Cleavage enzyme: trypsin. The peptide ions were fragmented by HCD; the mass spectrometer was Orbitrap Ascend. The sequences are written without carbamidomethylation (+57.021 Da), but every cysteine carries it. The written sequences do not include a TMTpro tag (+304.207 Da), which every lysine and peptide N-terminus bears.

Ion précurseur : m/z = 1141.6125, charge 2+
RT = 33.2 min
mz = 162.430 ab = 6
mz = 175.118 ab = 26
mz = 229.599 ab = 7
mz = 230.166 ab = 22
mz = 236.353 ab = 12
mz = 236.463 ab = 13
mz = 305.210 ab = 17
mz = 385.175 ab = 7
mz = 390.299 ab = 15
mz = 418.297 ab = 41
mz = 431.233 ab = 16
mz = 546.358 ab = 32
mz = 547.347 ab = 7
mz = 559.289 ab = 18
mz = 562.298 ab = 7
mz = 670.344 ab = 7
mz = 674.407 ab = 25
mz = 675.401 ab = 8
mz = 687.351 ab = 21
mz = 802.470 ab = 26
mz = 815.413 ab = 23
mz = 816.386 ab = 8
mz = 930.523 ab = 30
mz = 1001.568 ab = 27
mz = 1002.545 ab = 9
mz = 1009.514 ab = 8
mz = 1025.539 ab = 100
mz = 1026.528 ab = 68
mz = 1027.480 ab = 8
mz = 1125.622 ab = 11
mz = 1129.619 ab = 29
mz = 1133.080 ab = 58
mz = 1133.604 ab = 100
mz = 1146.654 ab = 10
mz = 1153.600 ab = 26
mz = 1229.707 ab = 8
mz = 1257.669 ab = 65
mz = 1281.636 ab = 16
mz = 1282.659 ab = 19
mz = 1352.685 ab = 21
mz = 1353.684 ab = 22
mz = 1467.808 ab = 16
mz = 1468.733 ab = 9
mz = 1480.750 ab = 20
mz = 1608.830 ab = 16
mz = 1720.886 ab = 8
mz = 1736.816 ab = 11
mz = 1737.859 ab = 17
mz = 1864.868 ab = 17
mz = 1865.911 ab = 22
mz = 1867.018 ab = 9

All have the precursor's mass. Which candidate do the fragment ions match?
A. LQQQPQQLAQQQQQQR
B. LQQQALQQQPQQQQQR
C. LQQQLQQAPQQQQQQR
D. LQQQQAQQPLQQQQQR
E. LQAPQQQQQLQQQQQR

Answer: D (LQQQQAQQPLQQQQQR). Matching the b and y ions to the spectrum gives 12 for A, 12 for B, 12 for C, 19 for D and 8 for E.

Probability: 99%
Ion assignments:
  1025.539 y8
  1257.669 b8
  1133.080 prec-NH3²⁺
  418.297 b1
  546.358 b2
  930.523 b5
  1129.619 b7
  1001.568 b6
  802.470 b4
  175.118 y1
  1153.600 y9
  674.407 b3
  815.413 y6
  1353.684 y11 M+1
  687.351 y5
  1352.685 y11
  1480.750 y12
  559.289 y4
  305.210 tag ion
  1608.830 y13
  1467.808 b10
  431.233 y3
  1281.636 y10
  390.299 a1